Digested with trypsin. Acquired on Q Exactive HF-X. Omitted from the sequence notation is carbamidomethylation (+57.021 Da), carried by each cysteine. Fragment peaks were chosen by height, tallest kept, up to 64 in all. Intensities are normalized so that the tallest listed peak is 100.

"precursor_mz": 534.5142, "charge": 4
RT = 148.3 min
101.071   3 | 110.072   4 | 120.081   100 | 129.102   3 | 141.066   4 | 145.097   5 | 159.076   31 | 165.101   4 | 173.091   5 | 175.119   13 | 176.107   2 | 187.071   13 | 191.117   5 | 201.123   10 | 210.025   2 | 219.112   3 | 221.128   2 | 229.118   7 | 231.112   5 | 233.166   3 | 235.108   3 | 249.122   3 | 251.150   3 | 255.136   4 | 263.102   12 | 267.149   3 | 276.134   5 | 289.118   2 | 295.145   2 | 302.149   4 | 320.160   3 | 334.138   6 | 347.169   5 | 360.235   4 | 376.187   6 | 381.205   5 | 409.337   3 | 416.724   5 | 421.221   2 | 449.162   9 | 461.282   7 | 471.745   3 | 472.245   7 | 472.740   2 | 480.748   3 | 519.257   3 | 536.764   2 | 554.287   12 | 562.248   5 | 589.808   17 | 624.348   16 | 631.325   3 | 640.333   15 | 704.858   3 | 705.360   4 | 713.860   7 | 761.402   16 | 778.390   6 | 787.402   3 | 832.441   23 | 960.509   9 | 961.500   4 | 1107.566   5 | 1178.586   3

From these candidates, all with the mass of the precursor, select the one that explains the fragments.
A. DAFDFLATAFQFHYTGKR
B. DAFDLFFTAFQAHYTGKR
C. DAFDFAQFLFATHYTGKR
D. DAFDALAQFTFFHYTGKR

Final answer: B, DAFDLFFTAFQAHYTGKR. Ion types: b and y; matched: 10 for A, 21 for B, 9 for C and 9 for D.

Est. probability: 99%
Assigned peaks: 101.071 (immonium Q), 110.072 (immonium H), 120.081 (immonium F), 145.097 (TA-CO internal), 159.076 (a2), 173.091 (TA internal), 175.119 (y1), 187.071 (b2), 191.117 (AF-CO internal), 201.123 (DL-CO internal), 219.112 (AF internal), 221.128 (FT-CO internal), 229.118 (DL internal), 231.112 (FT-H2O internal), 235.108 (FD-CO internal), 249.122 (FT internal), 263.102 (FD internal), 267.149 (FF-CO internal), 276.134 (FQ internal), 295.145 (FF internal), 302.149 (FTA-H2O internal), 320.160 (FTA internal), 334.138 (b3), 347.169 (AFQ internal), 360.235 (y3), 376.187 (FDL internal), 381.205 (y6++), 416.724 (y7++), 449.162 (b4), 461.282 (y4), 471.745 (y8-H2O++), 472.245 (y8-NH3++), 480.748 (y8++), 554.287 (y9++), 562.248 (b5), 589.808 (y10++), 624.348 (y5), 631.325 (y11-H2O++), 640.333 (y11++), 704.858 (y12-H2O++), 705.360 (y12-NH3++), 713.860 (y12++), 761.402 (y6), 778.390 (y13-H2O++), 787.402 (y13++), 832.441 (y7), 960.509 (y8), 1107.566 (y9), 1178.586 (y10)